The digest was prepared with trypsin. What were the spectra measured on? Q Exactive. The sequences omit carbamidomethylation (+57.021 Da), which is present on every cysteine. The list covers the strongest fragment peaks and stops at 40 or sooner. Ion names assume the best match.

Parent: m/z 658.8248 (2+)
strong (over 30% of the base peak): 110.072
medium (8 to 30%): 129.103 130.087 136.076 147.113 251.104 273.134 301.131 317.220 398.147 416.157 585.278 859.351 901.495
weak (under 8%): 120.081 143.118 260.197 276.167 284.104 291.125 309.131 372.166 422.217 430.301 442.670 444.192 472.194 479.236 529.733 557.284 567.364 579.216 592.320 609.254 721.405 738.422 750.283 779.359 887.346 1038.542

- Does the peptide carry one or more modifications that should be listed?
  The answer is no.

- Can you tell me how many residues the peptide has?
  11 residues in total.

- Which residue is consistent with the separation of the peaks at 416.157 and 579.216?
  Difference 163.059, in line with tyrosine (Y) (residue mass 163.063).

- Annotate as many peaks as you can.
  y1	147.113
y2	260.197
y3	317.220
y4	430.301
y5	567.364
y7	738.422
y8	901.495
y9	1038.542
b3	416.157
b4	579.216
b6	750.283
b7	887.346
y1-H2O	129.103
y1-NH3	130.087
y7-NH3	721.405
b3-H2O	398.147
a2	251.104
a7	859.351
internal-YH-CO	273.134
internal-YH	301.131
internal-GNH	309.131
internal-GNHL	422.217
internal-HYGN	472.194
Imm-H	110.072
Imm-Y	136.076

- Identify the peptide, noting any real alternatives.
  DYHYGNHLGLK (0.99)

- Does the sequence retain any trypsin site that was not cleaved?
  There are none.

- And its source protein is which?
  Flagellar filament outer layer protein FlaA (FUT82_03555, A0A0B7GZY4, Treponema phagedenis), residues 196 to 206.